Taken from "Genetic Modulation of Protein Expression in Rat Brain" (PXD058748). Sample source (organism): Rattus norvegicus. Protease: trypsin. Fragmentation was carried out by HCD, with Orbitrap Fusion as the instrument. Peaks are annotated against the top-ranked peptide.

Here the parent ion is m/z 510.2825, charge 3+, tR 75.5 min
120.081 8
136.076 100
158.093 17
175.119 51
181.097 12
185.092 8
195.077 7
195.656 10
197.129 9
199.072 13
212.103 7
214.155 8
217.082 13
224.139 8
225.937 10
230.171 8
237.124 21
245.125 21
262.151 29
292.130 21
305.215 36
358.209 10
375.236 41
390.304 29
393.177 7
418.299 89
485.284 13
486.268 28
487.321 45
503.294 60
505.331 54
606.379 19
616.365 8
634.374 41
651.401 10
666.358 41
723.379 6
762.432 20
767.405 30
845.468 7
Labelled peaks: 175.119 [y1] | 262.151 [y2] | 375.236 [y3] | 503.294 [y4] | 666.358 [y5] | 767.405 [y6] | 418.299 [b1] | 505.331 [b2] | 634.374 [b3] | 762.432 [b4] | 158.093 [y1-NH3] | 245.125 [y2-NH3] | 358.209 [y3-NH3] | 485.284 [y4-H2O] | 486.268 [y4-NH3] | 487.321 [b2-H2O] | 616.365 [b3-H2O] | 845.468 [b5-H2O] | 390.304 [a1] | 606.379 [a3] | 199.072 [int SE-H2O] | 217.082 [int SE] | 292.130 [int YQ] | 393.177 [int QTY] | 136.076 [imm. Y] | 305.215 [intact tag]
First choice: [TMTpro]-ISEQTYQLSR
Match probability: 99%
Modified residues: a TMTpro tag on the N-terminus; Explained intensity: 86%; Bond coverage: 9 of 9; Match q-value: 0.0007; Taxon: Rattus norvegicus